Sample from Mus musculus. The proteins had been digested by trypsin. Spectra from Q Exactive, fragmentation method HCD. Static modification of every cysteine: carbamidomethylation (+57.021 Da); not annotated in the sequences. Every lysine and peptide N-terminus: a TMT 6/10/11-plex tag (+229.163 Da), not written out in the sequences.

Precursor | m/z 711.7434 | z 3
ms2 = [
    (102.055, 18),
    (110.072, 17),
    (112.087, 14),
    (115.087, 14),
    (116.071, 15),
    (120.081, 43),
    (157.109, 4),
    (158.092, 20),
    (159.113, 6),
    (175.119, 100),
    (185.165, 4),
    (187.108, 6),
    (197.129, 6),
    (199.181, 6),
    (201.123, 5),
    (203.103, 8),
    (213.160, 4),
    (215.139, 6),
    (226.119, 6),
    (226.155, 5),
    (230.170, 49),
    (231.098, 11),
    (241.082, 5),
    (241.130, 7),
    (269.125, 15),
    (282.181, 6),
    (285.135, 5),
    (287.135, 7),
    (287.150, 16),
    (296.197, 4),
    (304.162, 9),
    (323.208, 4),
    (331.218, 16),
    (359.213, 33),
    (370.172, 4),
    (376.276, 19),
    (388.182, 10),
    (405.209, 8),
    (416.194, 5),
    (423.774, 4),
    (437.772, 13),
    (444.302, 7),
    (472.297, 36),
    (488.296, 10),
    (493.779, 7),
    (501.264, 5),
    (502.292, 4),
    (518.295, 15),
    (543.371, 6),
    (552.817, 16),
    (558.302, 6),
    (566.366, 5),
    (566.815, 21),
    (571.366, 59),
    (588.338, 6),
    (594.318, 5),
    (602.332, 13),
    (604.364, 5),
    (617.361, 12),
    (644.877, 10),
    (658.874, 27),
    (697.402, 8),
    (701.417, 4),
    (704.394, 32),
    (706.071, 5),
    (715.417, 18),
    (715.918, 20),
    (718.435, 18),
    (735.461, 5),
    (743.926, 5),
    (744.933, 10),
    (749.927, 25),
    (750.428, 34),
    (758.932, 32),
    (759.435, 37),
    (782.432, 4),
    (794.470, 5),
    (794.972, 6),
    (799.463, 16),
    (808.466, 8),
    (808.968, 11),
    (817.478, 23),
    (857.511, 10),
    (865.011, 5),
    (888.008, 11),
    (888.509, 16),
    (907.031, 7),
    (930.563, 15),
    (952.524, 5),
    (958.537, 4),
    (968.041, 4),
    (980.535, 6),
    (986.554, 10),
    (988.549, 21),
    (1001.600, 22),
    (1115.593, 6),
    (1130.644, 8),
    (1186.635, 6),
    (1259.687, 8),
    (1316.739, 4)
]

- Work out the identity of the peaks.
  - 175.119: y1
- 304.162: y2
- 405.209: y3
- 518.295: y4
- 617.361: y5
- 704.394: y6
- 817.478: y7
- 930.563: y8
- 1001.600: y9
- 1130.644: y10
- 1259.687: y11
- 888.008: y15²⁺
- 359.213: b1
- 472.297: b2
- 571.366: b3
- 718.435: b4
- 437.772: b5²⁺
- 502.292: b6²⁺
- 566.815: b7²⁺
- 602.332: b8²⁺
- 1316.739: b9
- 658.874: b9²⁺
- 715.417: b10²⁺
- 758.932: b11²⁺
- 808.466: b12²⁺
- 865.011: b13²⁺
- 157.109: y1-H2O
- 158.092: y1-NH3
- 287.135: y2-NH3
- 388.182: y3-NH3
- 501.264: y4-NH3
- 799.463: y7-H2O
- 857.511: b5-NH3
- 986.554: b6-NH3
- 493.779: b6-NH3²⁺
- 1115.593: b7-NH3
- 558.302: b7-NH3²⁺
- 1186.635: b8-NH3
- 749.927: b11-H2O²⁺
- 331.218: a1
- 444.302: a2
- 543.371: a3
- 706.071: parent-NH3³⁺
- 159.113: int(SV-CO)
- 185.165: int(LV-CO)
- 187.108: int(SV)
- 197.129: int(LT-H2O)
- 201.123: int(LS)
- 203.103: int(TE-CO)
- 213.160: int(LV)
- 215.139: int(LT)
- 231.098: int(TE)
- 102.055: immonium E
- 112.087: immonium R-NH3
- 120.081: immonium F
- 230.170: whole tag
- 715.918: b10²⁺+i
- 750.428: b11-H2O²⁺+i
- 759.435: b11²⁺+i
- 808.968: b12²⁺+i
- 888.509: y15²⁺+i

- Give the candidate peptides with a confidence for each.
  ELVFREEALLSVLTER
Probability: 99%
Also possible: nothing close

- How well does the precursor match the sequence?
  Using the theoretical m/z of 711.7421, one obtains an error of +1.9 ppm.

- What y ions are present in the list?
  y1, y2, y3, y4, y5, y6, y7, y8, y9, y10, y11 and y15.

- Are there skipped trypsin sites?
  1 (after R5).